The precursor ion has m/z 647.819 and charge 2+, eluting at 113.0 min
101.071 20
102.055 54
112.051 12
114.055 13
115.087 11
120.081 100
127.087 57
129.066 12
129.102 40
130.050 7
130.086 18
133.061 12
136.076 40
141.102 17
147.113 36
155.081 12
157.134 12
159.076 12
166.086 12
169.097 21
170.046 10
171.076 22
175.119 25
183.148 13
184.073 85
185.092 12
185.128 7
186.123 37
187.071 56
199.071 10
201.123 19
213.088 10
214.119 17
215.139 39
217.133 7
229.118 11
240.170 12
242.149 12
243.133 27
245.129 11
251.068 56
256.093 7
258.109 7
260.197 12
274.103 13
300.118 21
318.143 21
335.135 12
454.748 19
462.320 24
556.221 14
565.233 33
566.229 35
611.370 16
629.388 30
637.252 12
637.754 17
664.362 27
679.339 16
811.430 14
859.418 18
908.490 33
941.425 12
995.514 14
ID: [Acetyl]-AGESPFFQELK (almost certain, 99%)
Modifications: acetylation on the N-terminus | Explained intensity: 32% | Bonds covered: 8 of 10 | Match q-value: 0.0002 | Protein match: 3-deoxy-8-phosphooctulonate synthase (D9Q98_004610, A0A9D4TQD4) | Protein positions: 2-12 | Species: Chlorella vulgaris | Order taken from the database: F7-E9
Identified fragments:
  101.071 immonium Q
  102.055 immonium E
  114.055 b1
  120.081 immonium F
  129.102 y1-H2O
  130.086 y1-NH3
  147.113 y1
  171.076 b2
  256.093 internal GES-H2O
  260.197 y2
  274.103 internal GES
  300.118 b3
  454.748 y7^2+
  664.362 y5
  811.430 y6
  908.490 y7
  995.514 y8

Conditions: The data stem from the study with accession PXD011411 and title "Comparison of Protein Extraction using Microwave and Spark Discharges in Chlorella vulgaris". The sample is from Chlorella vulgaris. Recorded for this sample: material: whole cells; treatment: spark discharge; extract: pellet; time: directly processed. Peptides were produced with trypsin as the protease. Recorded with HCD fragmentation (instrument: Q Exactive).